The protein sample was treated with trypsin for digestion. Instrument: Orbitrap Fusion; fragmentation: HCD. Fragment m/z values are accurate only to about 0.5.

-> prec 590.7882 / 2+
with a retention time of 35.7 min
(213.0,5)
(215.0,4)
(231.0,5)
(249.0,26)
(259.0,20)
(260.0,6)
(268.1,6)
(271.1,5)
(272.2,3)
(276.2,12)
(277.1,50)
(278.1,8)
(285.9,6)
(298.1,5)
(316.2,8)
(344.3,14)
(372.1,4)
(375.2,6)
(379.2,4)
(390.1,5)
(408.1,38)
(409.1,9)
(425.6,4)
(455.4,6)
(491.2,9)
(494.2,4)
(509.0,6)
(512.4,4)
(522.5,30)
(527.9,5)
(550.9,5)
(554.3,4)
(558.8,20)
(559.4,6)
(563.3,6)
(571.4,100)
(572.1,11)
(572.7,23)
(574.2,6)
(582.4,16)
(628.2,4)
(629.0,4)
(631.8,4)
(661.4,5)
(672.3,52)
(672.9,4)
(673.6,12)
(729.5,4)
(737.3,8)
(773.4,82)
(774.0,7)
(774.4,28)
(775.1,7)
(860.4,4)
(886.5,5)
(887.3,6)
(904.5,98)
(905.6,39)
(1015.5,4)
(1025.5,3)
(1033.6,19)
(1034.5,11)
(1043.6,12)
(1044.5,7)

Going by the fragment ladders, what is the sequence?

The neutral mass of the precursor (m/z 590.7882, 2+) is 1179.562 Da.

Reading the y ions from the C-terminus, with water plus a proton (19.018) as the start:
y2 276.2: +257.2 = perhaps A + W, or E + K/Q, or R + T (order unknown)
y3 375.2: +99.0 = V
y5 571.4: +196.2 = perhaps P + V (order unknown)
y6 672.3: +100.9 = T
y7 773.4: +101.1 = T
y8 904.5: +131.1 = M
y9 1033.6: +129.1 = E
From the final y ion to the full peptide (MH+): 147.0 = maybe F, or M(+15.99)

Start at 1.007 (a proton) and follow the b series from the N-terminus:
b2 277.1: +276.1 = perhaps E + F, or E + M(+15.99), or L/I + Y (order unknown)
b3 408.1: +131.0 = M

Reading, N- to C-terminus: {147.0}EMTT{196.2}V{257.2} (unresolved stretches are given as masses).

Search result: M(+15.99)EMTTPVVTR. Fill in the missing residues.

Gap 147.0 -> M(+15.99) (147.035)
Gap 196.2 -> PV (196.121)
Gap 257.2 -> TR (257.149)
The peptide's calculated mass is 1179.563 Da.

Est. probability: 0.99
Peaks accounted for:
| m/z | ion |
|---|---|
| 276.2 | y2 |
| 375.2 | y3 |
| 571.4 | y5 |
| 672.3 | y6 |
| 773.4 | y7 |
| 904.5 | y8 |
| 1033.6 | y9 |
| 277.1 | b2 |
| 408.1 | b3 |
| 554.3 | y5-NH3 |
| 886.5 | y8-H2O |
| 1015.5 | y9-H2O |
| 259.0 | b2-H2O |
| 390.1 | b3-H2O |
| 491.2 | b4-H2O |
| 249.0 | a2 |
| 409.1 | b3 isotope |
| 905.6 | y8 isotope |
| 1034.5 | y9 isotope |